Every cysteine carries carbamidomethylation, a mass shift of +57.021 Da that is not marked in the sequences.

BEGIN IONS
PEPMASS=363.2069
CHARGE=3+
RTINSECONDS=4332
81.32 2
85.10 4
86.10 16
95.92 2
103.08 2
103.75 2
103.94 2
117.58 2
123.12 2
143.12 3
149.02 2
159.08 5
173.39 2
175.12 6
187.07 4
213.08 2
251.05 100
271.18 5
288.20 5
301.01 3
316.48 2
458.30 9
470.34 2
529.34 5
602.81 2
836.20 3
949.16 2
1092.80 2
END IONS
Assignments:
mz,ion
175.12,y1
288.20,y2
458.30,y4
529.34,y5
187.07,b2
271.18,y2-NH3
159.08,a2
86.10,imm L/I
Candidate: DALSTAAGILR
P(correct): 99%
Mods: none
Theoretical neutral mass: 1086.6033 Da
Share of listed intensity explained: 28%
Cleavages seen: 5 of 10
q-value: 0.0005
Source protein: DNA-directed RNA polymerase subunit alpha (rpoA, A0A0K2G9L2)
Species: Nitrospira moscoviensis
Neutral mass: 1086.599 Da

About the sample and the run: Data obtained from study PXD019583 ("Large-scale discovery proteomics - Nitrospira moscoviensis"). Organism: Nitrospira moscoviensis. Sample conditions: run type: fraction series; strain: M-1; genome: NZ_CP011801.1; material: cells; medium: NOB mineral salts medium with nitrite; setting: membrane bioreactor, steady state; extract: soluble protein fraction, high pH reversed-phase fractionated; fraction: high pH fraction 5. The enzyme used for digestion was trypsin. Spectrometer: Q Exactive.